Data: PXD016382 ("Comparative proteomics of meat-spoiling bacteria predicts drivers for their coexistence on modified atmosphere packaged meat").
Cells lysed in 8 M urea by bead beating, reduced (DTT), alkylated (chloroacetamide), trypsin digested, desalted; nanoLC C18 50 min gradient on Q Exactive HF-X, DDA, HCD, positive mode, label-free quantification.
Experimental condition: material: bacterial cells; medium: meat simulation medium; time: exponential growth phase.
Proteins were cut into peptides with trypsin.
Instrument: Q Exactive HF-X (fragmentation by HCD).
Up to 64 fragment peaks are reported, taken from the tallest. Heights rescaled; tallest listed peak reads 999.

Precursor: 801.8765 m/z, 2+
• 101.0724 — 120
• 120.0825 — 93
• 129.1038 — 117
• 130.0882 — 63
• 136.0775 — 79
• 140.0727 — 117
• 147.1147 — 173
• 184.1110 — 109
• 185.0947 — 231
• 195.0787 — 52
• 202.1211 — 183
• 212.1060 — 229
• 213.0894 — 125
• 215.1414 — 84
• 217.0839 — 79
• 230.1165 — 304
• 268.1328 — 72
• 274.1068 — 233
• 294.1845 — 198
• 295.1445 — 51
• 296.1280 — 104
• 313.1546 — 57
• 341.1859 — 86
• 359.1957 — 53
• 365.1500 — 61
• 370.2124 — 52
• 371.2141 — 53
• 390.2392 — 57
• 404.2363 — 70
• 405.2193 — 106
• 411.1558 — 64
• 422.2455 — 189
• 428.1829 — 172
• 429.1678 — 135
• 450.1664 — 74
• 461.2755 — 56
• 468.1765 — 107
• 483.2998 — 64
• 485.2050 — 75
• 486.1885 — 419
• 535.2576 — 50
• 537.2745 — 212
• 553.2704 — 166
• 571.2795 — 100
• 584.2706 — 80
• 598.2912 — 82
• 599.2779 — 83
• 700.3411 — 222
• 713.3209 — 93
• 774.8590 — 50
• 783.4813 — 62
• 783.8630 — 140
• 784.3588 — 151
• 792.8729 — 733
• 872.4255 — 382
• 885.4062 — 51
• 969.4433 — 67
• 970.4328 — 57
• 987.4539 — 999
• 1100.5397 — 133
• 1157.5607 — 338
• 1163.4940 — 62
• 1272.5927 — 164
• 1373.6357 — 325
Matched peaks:
147.1147 y1
294.1845 y2
422.2455 y3
537.2745 y4
700.3411 y5
872.4255 y7
987.4539 y8
1100.5397 y9
1157.5607 y10
1272.5927 y11
1373.6357 y12
230.1165 b2
129.1038 y1-H2O
130.0882 y1-NH3
404.2363 y3-H2O
405.2193 y3-NH3
969.4433 y8-H2O
970.4328 y8-NH3
212.1060 b2-H2O
213.0894 b2-NH3
313.1546 b3-H2O
428.1829 b4-H2O
429.1678 b4-NH3
485.2050 b5-H2O
486.1885 b5-NH3
598.2912 b6-H2O
599.2779 b6-NH3
713.3209 b7-H2O
784.3588 b8-H2O
885.4062 b9-H2O
1163.4940 b11-H2O
101.0724 a1
202.1211 a2
792.8729 precursor-H2O++
217.0839 TD internal
274.1068 TDG internal
120.0825 immonium F
136.0775 immonium Y
Peptide: QTTDGIDATYDQFK (confidence 0.99)
Modifications: none
Calculated mass: 1601.7209 Da
Neutral mass: 1601.738 Da
Order not shown by the fragments: Q1-T2, A8-T9